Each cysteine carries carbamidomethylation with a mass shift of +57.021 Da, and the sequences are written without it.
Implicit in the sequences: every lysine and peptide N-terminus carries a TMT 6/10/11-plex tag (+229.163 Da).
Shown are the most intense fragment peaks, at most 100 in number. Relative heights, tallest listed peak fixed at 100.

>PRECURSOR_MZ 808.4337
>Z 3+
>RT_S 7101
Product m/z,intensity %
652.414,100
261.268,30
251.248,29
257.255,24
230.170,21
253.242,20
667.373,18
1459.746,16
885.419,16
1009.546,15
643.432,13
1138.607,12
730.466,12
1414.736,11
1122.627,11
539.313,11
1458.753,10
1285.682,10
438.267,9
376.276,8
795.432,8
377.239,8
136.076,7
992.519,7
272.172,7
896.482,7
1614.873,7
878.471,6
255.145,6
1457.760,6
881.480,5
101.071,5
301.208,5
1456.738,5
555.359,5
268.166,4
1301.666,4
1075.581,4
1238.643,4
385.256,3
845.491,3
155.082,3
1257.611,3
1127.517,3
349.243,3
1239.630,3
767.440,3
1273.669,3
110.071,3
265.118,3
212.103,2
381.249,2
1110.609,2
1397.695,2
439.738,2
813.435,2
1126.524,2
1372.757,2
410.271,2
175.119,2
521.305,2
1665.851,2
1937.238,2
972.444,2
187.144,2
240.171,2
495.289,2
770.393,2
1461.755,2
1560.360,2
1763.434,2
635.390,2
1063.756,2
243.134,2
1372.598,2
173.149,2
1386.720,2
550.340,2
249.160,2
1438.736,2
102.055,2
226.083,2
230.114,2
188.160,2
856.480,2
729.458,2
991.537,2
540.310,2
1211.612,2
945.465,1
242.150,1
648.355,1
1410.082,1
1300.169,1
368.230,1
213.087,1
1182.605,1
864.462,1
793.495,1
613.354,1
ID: AHTQQTIEYIQNDPGILPR
Confidence: 99%
Theoretical neutral mass: 2422.2808 Da; Intensity explained: 49%; Cleavages seen: 15 of 18; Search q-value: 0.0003; Organism: Mytilus galloprovincialis; Neutral mass: 2422.279 Da; Order taken from the database: I7-E8, I10-Q11, G15-I16
Annotation: y1 = 175.119 | y2 = 272.172 | y3 = 385.256 | y5 = 555.359 | y6 = 652.414 | y7 = 767.440 | y8 = 881.480 | y10 = 1122.627 | y11 = 1285.682 | b1 = 301.208 | b2 = 438.267 | b3 = 539.313 | b4 = 667.373 | b5 = 795.432 | b6 = 896.482 | b8 = 1138.607 | b9 = 1301.666 | y2-NH3 = 255.145 | y3-NH3 = 368.230 | y6-NH3 = 635.390 | y8-NH3 = 864.462 | y12-NH3 = 1397.695 | b3-H2O = 521.305 | b6-H2O = 878.471 | b6-H2O++ = 439.738 | a2 = 410.271 | a8 = 1110.609 | a9 = 1273.669 | internal PG = 155.082 | internal TQ-H2O = 212.103 | internal DP = 213.087 | internal TQ = 230.114 | internal IQ = 242.150 | internal IE = 243.134 | internal PGI = 268.166 | internal PGIL = 381.249 | imm Q = 101.071 | imm E = 102.055 | imm H = 110.071 | imm Y = 136.076 | whole tag = 230.170

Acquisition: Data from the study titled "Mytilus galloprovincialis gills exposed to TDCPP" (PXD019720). This one is from Mytilus galloprovincialis. Sample details: run type: fraction series; material: gills; mixed conditions: control, solvent control (acetone) and TDCPP 10 µg/L at 7 and 28 days; extract: high pH reversed-phase peptide fraction; fraction: fraction 4. Proteins were cut into peptides with trypsin. Recorded on LTQ Orbitrap Elite.